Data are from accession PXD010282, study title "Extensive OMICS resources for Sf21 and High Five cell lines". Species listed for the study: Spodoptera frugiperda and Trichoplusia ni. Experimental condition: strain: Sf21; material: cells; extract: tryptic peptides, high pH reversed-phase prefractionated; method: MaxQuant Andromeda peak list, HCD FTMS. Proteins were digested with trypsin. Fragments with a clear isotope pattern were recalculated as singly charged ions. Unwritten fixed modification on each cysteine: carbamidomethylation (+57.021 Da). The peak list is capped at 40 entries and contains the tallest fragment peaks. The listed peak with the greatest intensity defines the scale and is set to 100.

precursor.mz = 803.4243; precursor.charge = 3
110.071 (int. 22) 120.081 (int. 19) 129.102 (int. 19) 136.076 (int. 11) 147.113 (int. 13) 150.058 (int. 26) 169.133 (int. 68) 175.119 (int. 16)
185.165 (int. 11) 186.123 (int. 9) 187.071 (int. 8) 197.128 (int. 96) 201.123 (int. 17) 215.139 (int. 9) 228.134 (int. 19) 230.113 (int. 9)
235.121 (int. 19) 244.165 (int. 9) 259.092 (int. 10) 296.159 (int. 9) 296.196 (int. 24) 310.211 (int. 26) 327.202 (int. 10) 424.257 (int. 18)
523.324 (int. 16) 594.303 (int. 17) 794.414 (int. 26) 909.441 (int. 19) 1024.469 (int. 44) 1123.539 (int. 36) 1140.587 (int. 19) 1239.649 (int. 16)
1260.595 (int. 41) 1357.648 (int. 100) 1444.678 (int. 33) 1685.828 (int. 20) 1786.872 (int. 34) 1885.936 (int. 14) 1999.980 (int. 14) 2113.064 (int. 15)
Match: VPVLNVTGALSPHVDDTVTFNGR - 0.99
Mods: none | Elemental formula: C106H170N30O34 | Precursor mass error: +0.6 ppm | Observed mass: 2407.251 Da
Marked peaks: {"110.071": "Imm-H", "120.081": "Imm-F", "169.133": "a2", "175.119": "y1", "197.128": "b2", "201.123": "internal VT", "228.134": "internal LN", "230.113": "internal TGA", "235.121": "internal PH", "296.196": "b3", "310.211": "internal PVL", "327.202": "internal VLN", "424.257": "internal PVLN", "523.324": "b5", "594.303": "y5", "794.414": "y7", "909.441": "y8", "1024.469": "y9", "1123.539": "y10", "1260.595": "y11", "1357.648": "y12", "1444.678": "y13", "1685.828": "y16", "1786.872": "y17", "1885.936": "y18", "1999.980": "y19", "2113.064": "y20"}